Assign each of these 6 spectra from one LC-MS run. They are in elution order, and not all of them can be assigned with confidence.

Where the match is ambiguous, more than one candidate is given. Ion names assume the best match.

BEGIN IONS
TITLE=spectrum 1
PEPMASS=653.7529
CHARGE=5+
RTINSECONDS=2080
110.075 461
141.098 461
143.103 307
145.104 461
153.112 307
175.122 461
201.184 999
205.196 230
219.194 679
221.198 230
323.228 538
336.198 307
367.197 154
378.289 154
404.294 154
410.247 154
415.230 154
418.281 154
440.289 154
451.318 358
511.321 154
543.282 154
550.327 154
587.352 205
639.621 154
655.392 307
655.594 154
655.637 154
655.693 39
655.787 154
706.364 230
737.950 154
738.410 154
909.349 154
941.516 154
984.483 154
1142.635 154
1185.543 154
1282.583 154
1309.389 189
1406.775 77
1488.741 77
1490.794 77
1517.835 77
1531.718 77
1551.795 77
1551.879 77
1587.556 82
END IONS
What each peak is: none made
Putative peptide: no confident match

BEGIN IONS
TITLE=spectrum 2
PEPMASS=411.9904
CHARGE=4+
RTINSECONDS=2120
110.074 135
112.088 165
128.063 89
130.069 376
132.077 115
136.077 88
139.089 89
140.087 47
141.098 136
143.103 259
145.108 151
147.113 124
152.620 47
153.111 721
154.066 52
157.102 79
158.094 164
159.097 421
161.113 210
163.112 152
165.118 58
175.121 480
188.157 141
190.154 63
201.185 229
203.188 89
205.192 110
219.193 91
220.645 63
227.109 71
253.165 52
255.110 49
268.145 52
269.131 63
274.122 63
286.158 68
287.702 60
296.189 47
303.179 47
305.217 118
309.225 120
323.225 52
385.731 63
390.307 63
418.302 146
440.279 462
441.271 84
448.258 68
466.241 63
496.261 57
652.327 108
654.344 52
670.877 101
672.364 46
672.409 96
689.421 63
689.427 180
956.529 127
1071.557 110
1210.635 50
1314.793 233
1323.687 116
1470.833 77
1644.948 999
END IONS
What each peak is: R-NH3 immonium = 112.088; y1-NH3 = 158.094; y1 = 175.121; b2^2 = 287.702; y2 = 303.179; a1 = 390.307; b1 = 418.302; b3-NH3 = 672.409; b3 = 689.427; y9 = 956.529; y10 = 1071.557; y11-NH3 = 1210.635; b11 = 1470.833; precursor = 1644.948
Putative peptide: [+304.2054]-LRDAAQQAALQR
Probability: 0.35
Could also be: other - 0.65

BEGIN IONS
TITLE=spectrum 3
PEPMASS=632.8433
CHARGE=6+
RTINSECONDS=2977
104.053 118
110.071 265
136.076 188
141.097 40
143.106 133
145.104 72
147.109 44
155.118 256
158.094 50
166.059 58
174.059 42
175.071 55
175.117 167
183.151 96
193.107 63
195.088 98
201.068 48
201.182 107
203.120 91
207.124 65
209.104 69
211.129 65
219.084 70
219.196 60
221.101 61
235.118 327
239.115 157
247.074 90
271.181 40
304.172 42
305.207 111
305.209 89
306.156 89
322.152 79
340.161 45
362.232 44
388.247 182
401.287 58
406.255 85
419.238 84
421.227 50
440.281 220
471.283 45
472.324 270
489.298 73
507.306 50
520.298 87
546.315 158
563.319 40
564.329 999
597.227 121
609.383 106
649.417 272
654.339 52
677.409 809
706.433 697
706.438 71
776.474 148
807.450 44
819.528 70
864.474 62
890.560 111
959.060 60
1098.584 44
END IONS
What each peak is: M immonium = 104.053; H immonium = 110.071; y1-NH3 = 158.094; y1 = 175.117; y2-NH3 = 271.181; b1 = 362.232; y3 = 401.287; y4 = 472.324; b8^2 = 563.319
Putative peptide: [+304.2054]-GAVIEHVDHSGMRPLDRAIGC[+45.9877]RNTSVVVALLR
Probability: 0.60
Could also be: other - 0.40

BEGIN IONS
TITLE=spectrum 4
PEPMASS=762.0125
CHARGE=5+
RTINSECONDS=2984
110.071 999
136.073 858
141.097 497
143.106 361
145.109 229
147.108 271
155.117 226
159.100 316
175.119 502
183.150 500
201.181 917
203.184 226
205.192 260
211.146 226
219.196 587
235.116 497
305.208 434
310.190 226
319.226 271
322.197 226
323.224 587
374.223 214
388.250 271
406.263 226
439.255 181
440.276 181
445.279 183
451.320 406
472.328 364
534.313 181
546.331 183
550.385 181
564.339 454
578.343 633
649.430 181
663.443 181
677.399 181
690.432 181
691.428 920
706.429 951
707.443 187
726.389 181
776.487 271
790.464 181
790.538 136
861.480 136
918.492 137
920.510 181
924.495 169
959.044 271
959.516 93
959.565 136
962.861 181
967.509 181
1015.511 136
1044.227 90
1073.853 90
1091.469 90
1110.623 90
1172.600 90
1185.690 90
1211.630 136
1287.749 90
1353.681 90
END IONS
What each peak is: none made
Putative peptide: none found

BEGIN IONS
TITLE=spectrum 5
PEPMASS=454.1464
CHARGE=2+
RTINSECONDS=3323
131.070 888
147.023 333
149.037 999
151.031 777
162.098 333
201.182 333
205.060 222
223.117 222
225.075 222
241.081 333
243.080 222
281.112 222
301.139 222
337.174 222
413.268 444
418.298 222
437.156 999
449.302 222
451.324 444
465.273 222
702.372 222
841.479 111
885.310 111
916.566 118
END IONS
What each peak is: none made
Putative peptide: none found

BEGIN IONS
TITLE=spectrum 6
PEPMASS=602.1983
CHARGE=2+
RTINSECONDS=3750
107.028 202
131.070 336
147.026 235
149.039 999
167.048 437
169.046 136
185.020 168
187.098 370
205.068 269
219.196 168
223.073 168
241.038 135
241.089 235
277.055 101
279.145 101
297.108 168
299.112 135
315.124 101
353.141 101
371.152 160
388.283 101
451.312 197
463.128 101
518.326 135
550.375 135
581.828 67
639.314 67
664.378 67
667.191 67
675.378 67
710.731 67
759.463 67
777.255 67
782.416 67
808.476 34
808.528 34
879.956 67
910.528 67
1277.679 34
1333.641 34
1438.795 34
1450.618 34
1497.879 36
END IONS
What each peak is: none made
Putative peptide: unidentified

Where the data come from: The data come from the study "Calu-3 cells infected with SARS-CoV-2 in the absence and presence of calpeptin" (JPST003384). The sample was taken from Homo sapiens. Sample details: strain: Calu-3; material: cells. Cleaved with trypsin. For these measurements the instrument was TripleTOF 5600.